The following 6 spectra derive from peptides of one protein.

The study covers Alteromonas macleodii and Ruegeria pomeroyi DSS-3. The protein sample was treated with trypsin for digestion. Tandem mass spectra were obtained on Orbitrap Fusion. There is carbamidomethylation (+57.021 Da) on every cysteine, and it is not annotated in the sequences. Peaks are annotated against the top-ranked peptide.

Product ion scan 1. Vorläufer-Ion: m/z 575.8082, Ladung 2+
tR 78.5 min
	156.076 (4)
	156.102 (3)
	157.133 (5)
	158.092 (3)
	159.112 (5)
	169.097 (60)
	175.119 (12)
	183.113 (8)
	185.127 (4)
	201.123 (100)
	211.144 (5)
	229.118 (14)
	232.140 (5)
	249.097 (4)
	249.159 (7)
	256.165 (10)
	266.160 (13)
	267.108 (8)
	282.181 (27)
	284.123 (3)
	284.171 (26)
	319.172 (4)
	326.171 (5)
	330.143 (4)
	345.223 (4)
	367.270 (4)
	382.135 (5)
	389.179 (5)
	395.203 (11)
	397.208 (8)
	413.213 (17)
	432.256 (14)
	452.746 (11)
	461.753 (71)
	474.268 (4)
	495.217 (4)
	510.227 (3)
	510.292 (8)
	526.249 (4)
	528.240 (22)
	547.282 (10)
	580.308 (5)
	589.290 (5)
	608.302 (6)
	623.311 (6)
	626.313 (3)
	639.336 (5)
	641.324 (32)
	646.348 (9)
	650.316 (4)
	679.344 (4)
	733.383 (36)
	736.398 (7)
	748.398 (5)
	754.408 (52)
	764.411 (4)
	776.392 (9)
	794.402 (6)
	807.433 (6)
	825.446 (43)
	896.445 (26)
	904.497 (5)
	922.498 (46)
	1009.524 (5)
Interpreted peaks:
| m/z | ion |
|---|---|
| 284.171 | y2 +HK |
| 413.213 | y3 +E |
| 528.240 | y4 +D |
| 641.324 | y5 +I |
| 754.408 | y6 +L |
| 825.446 | y7 +A |
| 922.498 | y8 +P |
| 461.753 | y8 2+ |
| 229.118 | b2 +DL |
| 326.171 | b3 +P |
| 397.208 | b4 +A |
| 510.292 | b5 +L |
| 266.160 | y2-H2O |
| 395.203 | y3-H2O |
| 510.227 | y4-H2O |
| 623.311 | y5-H2O |
| 736.398 | y6-H2O |
| 807.433 | y7-H2O |
| 452.746 | y8-H2O 2+ |
| 201.123 | a2 |
| 157.133 | AL-CO internal |
| 169.097 | PA internal |
| 185.127 | AL internal |
| 211.144 | LP internal |
| 249.097 | EH-H2O internal |
| 267.108 | EH internal |
| 282.181 | LPA internal |
| 382.135 | DEH internal |
| 495.217 | IDEH internal |
| 639.336 | PALIDE internal |
Best match: DLPALIDEHK
Posterior probability: 99%
Probably mixed in: AALYSVDISGR [z=2] - y1 175.119, y2 232.140, b3 256.165, y3 319.172, y4 432.256, y5 547.282, y6 646.348, y7 733.383, y8 896.445, y9 1009.524

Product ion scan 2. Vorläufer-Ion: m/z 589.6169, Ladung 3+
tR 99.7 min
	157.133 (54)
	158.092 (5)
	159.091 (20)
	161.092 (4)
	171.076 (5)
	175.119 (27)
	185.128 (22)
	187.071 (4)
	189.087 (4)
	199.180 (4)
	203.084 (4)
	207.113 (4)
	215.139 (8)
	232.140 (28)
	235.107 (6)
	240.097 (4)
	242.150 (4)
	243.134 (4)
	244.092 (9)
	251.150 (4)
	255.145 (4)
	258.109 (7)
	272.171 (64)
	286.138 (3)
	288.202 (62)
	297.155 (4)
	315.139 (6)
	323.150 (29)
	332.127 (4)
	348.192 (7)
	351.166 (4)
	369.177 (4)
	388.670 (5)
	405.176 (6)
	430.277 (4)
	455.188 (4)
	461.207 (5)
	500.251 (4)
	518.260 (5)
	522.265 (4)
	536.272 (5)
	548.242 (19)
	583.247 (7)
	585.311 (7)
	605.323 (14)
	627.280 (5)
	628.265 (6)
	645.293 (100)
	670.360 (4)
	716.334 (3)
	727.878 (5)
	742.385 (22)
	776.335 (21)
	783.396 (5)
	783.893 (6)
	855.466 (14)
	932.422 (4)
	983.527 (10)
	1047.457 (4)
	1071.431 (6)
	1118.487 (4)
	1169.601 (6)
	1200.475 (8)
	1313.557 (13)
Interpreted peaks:
| m/z | ion |
|---|---|
| 175.119 | y1 +R |
| 232.140 | y2 +G |
| 461.207 | y4 +ND |
| 548.242 | y5 +S |
| 645.293 | y6 +P |
| 323.150 | y6 2+ |
| 776.335 | y7 +M |
| 388.670 | y7 2+ |
| 932.422 | y9 +GV |
| 1047.457 | y10 +D |
| 1118.487 | y11 +A |
| 189.087 | b2 +ST |
| 536.272 | b5 +SFL |
| 158.092 | y1-NH3 |
| 627.280 | y6-H2O |
| 628.265 | y6-NH3 |
| 171.076 | b2-H2O |
| 258.109 | b3-H2O |
| 405.176 | b4-H2O |
| 518.260 | b5-H2O |
| 161.092 | a2 |
| 244.092 | ADG internal |
| 348.192 | SFL internal |
Best match: STSFLIADGVMPSNDGR
Posterior probability: 99%
Probably mixed in: ALQDGLWQLHTTDLR [z=3] - b2 185.128, y2 288.202, y5 605.323, y6 742.385, y7 855.466, y8 983.527, y9 1169.601

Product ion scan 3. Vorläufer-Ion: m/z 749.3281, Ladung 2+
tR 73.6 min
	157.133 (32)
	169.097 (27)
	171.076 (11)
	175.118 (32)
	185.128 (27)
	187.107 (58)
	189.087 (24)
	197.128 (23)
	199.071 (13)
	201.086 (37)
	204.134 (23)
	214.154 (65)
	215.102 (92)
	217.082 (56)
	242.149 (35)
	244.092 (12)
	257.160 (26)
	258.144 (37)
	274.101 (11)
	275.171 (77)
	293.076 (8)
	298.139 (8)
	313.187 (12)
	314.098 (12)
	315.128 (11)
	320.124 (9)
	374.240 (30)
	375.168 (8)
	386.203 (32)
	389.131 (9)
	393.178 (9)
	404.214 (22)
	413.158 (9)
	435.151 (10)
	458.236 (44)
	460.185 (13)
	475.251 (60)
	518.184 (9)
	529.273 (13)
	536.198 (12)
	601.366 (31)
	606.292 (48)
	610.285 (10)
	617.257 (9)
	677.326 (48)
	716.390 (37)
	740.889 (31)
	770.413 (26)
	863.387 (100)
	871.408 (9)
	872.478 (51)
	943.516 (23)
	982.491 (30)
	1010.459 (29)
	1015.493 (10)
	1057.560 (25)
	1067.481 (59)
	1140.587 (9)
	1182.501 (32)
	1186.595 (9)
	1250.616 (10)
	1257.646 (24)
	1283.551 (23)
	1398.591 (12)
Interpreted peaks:
| m/z | ion |
|---|---|
| 275.171 | y2 +QK |
| 404.214 | y3 +E |
| 475.251 | y4 +A |
| 606.292 | y5 +M |
| 677.326 | y6 +A |
| 863.387 | y8 +DA |
| 1010.459 | y9 +F |
| 1067.481 | y10 +G |
| 1182.501 | y11 +D |
| 1283.551 | y12 +T |
| 1398.591 | y13 +D |
| 215.102 | b2 +VD |
| 257.160 | y2-H2O |
| 258.144 | y2-NH3 |
| 386.203 | y3-H2O |
| 298.139 | b3-H2O |
| 617.257 | b6-H2O |
| 187.107 | a2 |
| 189.087 | DT-CO internal |
| 199.071 | DT-H2O internal |
| 201.086 | AE internal |
| 217.082 | DT internal |
| 274.101 | TDG internal |
| 320.124 | DGF internal |
| 389.131 | DTDG internal |
| 435.151 | DGFD internal |
| 460.185 | MAEQ internal |
Best match: VDTDGFDAAMAEQK
Posterior probability: 99%

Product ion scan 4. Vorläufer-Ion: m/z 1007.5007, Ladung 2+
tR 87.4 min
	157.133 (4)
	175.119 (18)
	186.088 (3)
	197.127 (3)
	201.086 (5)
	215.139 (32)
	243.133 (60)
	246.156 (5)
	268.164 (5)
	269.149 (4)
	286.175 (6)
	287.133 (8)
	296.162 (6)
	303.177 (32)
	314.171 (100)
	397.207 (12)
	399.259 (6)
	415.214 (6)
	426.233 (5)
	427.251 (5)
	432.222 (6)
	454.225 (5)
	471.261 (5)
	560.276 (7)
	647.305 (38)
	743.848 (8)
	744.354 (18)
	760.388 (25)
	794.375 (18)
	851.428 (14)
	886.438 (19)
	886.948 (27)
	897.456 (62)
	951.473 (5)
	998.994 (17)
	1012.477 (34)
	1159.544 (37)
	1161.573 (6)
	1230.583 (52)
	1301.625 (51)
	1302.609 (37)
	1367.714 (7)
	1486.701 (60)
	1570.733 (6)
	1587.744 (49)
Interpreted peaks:
| m/z | ion |
|---|---|
| 175.119 | y1 +R |
| 246.156 | y2 +A |
| 303.177 | y3 +G |
| 432.222 | y4 +E |
| 560.276 | y5 +Q |
| 647.305 | y6 +S |
| 760.388 | y7 +L |
| 897.456 | y8 +H |
| 1012.477 | y9 +D |
| 1159.544 | y10 +F |
| 1230.583 | y11 +A |
| 1301.625 | y12 +A |
| 1486.701 | y14 +GQ |
| 743.848 | y14 2+ |
| 1587.744 | y15 +T |
| 794.375 | y15 2+ |
| 886.438 | y17 2+ +AL |
| 243.133 | b2 +IE |
| 314.171 | b3 +A |
| 427.251 | b4 +L |
| 1570.733 | y15-NH3 |
| 296.162 | b3-H2O |
| 215.139 | a2 |
| 286.175 | a3 |
| 399.259 | a4 |
| 998.994 | p-NH3 2+ |
| 186.088 | GQ internal |
| 201.086 | EA internal |
| 287.133 | TGQ internal |
| 886.948 | y17 2+ M+1 |
Best match: IEALTGQAAFDHLSQEGAR
Posterior probability: 99%

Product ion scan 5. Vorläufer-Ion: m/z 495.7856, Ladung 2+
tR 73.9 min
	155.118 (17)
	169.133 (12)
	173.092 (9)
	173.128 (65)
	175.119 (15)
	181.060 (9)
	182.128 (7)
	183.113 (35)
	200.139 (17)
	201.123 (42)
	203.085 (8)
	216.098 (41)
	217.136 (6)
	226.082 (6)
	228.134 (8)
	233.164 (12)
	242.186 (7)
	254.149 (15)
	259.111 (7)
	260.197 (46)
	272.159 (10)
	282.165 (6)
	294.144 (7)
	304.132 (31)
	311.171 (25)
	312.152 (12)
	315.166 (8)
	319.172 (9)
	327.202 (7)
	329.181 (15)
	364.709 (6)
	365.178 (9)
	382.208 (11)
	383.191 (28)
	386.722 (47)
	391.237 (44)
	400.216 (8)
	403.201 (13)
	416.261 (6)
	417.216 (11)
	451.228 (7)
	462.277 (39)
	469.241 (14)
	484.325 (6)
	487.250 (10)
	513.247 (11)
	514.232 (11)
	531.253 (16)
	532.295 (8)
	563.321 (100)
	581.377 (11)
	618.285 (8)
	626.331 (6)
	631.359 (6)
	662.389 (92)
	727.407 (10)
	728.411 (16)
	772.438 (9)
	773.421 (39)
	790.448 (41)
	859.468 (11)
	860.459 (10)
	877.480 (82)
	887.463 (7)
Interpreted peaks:
| m/z | ion |
|---|---|
| 260.197 | y2 +LK |
| 391.237 | y3 +M |
| 462.277 | y4 +A |
| 563.321 | y5 +T |
| 282.165 | y5 2+ |
| 662.389 | y6 +V |
| 790.448 | y7 +Q |
| 877.480 | y8 +S |
| 201.123 | b2 +LS |
| 329.181 | b3 +Q |
| 242.186 | y2-H2O |
| 772.438 | y7-H2O |
| 773.421 | y7-NH3 |
| 386.722 | y7-H2O 2+ |
| 859.468 | y8-H2O |
| 860.459 | y8-NH3 |
| 183.113 | b2-H2O |
| 311.171 | b3-H2O |
| 312.152 | b3-NH3 |
| 173.128 | a2 |
| 173.092 | TA internal |
| 200.139 | QV-CO internal |
| 203.085 | AM internal |
| 216.098 | SQ internal |
| 228.134 | QV internal |
| 254.149 | VTA-H2O internal |
| 272.159 | VTA internal |
| 304.132 | TAM internal |
| 315.166 | SQV internal |
| 400.216 | QVTA internal |
| 403.201 | VTAM internal |
| 417.216 | TAML internal |
Best match: LSQVTAMLK
Posterior probability: 99%

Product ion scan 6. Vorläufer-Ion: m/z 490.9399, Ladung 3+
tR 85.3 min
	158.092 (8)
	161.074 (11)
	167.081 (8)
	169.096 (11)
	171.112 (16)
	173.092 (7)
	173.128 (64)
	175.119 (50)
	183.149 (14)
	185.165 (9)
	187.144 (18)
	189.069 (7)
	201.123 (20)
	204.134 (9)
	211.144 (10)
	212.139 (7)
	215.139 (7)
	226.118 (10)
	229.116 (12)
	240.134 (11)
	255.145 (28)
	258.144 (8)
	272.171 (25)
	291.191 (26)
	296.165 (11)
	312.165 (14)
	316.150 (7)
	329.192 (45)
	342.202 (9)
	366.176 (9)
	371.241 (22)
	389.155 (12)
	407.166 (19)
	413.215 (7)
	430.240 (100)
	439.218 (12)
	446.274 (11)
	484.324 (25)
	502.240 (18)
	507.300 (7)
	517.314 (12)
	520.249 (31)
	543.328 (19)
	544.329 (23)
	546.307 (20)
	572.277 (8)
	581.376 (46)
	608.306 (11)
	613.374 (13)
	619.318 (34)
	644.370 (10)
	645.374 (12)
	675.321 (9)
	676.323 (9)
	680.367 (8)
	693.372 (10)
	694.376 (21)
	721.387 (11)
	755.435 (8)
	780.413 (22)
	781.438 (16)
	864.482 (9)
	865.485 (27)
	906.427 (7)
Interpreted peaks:
| m/z | ion |
|---|---|
| 175.119 | y1 +R |
| 272.171 | y2 +P |
| 371.241 | y3 +V |
| 484.324 | y4 +L |
| 581.376 | y5 +P |
| 291.191 | y5 2+ |
| 755.435 | y7 +SS |
| 407.166 | b4 |
| 520.249 | b5 +I |
| 619.318 | b6 +V |
| 158.092 | y1-NH3 |
| 255.145 | y2-NH3 |
| 389.155 | b4-H2O |
| 502.240 | b5-H2O |
Best match: (-17.03)-QGHTIVPSSPLVPR
Posterior probability: 99%

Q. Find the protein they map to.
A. Alanine--tRNA ligase (alaS, Q5LRU1, Ruegeria pomeroyi).

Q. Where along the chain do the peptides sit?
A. QGHTIVPSSPLVPR (18-31), STSFLIADGVMPSNDGR (281-297), VDTDGFDAAMAEQK (412-425), IEALTGQAAFDHLSQEGAR (709-727), LSQVTAMLK (728-736), DLPALIDEHK (801-810).

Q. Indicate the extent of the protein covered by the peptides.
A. 83 of 890 residues (9%).